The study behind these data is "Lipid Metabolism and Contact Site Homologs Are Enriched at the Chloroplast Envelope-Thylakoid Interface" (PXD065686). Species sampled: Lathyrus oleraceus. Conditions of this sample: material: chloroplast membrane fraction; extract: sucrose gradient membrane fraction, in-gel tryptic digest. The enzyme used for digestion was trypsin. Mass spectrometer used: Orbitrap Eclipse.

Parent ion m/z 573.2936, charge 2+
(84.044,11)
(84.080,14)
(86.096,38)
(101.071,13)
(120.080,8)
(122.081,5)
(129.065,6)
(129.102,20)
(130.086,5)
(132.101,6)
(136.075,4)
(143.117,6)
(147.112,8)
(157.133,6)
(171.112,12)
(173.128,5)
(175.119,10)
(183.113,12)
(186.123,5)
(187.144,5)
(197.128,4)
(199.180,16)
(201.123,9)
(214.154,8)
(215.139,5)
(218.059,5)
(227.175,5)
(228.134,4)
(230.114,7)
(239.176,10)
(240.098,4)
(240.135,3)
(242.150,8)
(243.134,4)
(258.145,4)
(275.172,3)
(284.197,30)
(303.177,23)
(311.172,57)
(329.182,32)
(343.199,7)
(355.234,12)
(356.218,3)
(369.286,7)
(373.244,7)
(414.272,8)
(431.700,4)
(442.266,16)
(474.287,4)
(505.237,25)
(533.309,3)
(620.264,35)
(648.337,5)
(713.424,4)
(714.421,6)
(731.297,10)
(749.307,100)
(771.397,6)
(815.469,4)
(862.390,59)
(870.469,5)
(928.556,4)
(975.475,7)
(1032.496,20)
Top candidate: LGLIEDSDGAR
Certainty: 99%
PTMs: none; Theoretical neutral mass: 1144.5724 Da; Precursor mass error: +0.2 ppm; Explained intensity: 55%; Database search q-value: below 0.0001; From protein: arginine--tRNA ligase (KIW84_011219, A0A9D4YNT1); Residues: 350-360; Measured neutral mass: 1144.573 Da
Fragment ions:
84.044: immonium E-H2O
86.096: immonium L/I
101.071: internal-GA-CO
129.065: internal-GA
143.117: a2
171.112: b2
175.119: y1
199.180: internal-LI-CO
215.139: internal-IE-CO
227.175: internal-LI
243.134: internal-IE
284.197: b3
303.177: y3
356.218: internal-LIE
431.700: y8^2
505.237: y5
620.264: y6
731.297: y7-H2O
749.307: y7
862.390: y8
975.475: y9
1032.496: y10